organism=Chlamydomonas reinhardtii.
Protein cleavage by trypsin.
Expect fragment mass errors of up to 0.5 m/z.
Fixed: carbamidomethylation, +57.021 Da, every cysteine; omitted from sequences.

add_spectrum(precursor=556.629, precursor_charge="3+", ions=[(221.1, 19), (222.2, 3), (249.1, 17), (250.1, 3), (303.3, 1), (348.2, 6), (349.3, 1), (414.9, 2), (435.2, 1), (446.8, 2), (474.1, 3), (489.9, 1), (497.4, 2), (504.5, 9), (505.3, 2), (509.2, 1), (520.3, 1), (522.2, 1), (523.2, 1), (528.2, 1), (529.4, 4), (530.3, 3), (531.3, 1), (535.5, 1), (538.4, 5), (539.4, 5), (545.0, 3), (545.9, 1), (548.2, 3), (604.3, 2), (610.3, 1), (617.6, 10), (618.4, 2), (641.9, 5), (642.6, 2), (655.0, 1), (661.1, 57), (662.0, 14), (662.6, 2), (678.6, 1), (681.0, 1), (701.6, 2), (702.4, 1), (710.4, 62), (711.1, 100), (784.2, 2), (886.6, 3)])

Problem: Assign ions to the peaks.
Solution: b12++ = 711.1, y12++ = 710.4, y11++ = 661.1, a2 = 221.1, b2 = 249.1, y10++ = 617.6, y8++ = 504.5, b3 = 348.2, b5 = 548.2, y7++ = 446.8, y13++ = 784.2

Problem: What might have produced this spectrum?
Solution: TFVSLLDM(+15.99)PRPFTK
Certainty: 99%

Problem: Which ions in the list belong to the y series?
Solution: y7, y8, y10, y11, y12 and y13.

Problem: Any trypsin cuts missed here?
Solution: No missed cleavages.

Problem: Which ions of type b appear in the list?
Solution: b2, b3, b5 and b12.